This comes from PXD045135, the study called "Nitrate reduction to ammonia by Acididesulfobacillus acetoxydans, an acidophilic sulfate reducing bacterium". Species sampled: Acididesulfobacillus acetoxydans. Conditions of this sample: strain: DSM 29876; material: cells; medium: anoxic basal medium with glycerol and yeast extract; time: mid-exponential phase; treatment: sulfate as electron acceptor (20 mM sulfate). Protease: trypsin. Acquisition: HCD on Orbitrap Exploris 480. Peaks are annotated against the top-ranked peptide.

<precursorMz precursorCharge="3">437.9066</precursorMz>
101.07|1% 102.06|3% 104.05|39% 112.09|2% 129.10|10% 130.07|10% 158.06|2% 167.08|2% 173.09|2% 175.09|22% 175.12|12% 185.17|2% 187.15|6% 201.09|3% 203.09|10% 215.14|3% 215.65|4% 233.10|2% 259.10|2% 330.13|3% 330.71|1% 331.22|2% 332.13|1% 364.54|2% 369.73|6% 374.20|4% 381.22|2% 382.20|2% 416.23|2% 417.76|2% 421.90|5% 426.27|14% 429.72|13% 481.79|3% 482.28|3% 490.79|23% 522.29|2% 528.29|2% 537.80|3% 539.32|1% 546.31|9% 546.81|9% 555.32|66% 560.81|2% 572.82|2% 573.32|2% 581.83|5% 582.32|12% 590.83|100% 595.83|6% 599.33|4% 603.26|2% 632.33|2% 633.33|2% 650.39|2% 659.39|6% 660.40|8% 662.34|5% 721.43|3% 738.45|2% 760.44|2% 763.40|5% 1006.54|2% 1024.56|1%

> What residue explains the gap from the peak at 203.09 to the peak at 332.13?
Gap: 129.04 | Match: glutamate (E) | Residue mass: 129.04

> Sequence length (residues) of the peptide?
Residue count: 11.

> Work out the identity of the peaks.
y10++ 590.83 | y9++ 555.32 | imm M 104.05 | y8++ 490.79 | a2 175.09 | y7++ 426.27 | y1 175.12 | y10-NH3++ 582.32 | b2 203.09 | y9-NH3++ 546.81 | y9-H2O++ 546.31 | y6++ 369.73 | y10-H2O++ 581.83 | y8-NH3++ 482.28 | imm E 102.06 | internal AE 201.09 | y6-NH3 721.43 | y8-H2O++ 481.79 | internal AEE 330.13 | y4-NH3 522.29 | imm R-NH3 112.09 | internal EE 259.10 | y7-NH3++ 417.76 | y5-NH3 650.39 | y6 738.45 | internal AE-CO 173.09 | b3 332.13 | y4 539.32

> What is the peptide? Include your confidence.
MAEEIAKAHRR [very strong]